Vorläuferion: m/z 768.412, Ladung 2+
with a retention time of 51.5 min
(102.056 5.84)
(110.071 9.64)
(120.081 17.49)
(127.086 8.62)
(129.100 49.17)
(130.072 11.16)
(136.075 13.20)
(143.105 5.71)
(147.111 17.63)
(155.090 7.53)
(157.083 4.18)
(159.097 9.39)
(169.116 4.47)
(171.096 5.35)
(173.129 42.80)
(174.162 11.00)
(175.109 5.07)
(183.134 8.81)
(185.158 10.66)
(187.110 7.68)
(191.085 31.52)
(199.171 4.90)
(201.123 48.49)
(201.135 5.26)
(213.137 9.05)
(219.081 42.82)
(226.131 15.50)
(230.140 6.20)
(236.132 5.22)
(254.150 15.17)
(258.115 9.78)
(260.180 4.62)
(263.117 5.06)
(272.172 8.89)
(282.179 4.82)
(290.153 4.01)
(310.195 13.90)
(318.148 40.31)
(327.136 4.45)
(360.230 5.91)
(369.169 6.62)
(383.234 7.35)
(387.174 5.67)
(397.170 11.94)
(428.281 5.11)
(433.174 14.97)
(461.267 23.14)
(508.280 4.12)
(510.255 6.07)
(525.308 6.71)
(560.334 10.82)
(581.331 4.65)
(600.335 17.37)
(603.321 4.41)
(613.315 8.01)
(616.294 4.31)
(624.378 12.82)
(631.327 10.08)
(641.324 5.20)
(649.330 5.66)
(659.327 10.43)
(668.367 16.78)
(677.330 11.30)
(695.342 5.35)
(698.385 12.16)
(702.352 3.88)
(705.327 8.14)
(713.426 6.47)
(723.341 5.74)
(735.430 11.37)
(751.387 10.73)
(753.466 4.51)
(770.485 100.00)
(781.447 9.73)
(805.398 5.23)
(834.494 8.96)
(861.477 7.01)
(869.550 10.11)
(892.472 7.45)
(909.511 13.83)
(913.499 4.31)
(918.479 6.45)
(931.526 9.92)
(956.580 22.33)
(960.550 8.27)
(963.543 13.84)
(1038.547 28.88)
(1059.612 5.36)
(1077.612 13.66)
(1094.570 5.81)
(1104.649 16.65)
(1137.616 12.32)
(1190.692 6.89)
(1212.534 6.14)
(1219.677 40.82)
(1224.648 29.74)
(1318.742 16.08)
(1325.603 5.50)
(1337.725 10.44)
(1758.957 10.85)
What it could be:
* M[Oxidation]AVDFSVPLVTNVK [99%]
Monoisotopic mass: 1534.8065 Da | Share of listed intensity explained: 29% | Bonds covered: 10 of 13 | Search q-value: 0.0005 | Neutral mass: 1534.809 Da | Order taken from the database: M1-A2, P8-L9, N12-V13
Peak labels:
| m/z | ion |
|---|---|
| 120.08 | immonium F |
| 147.11 | y1 |
| 191.09 | a2 |
| 219.08 | b2 |
| 254.15 | b3-64 |
| 290.15 | a3 |
| 318.15 | b3 |
| 360.23 | y3 |
| 433.17 | b4 |
| 461.27 | y4 |
| 560.33 | y5 |
| 702.35 | b7-64 |
| 770.49 | y7 |
| 869.55 | y8 |
| 956.58 | y9 |

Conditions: Enzyme used for proteolysis: trypsin.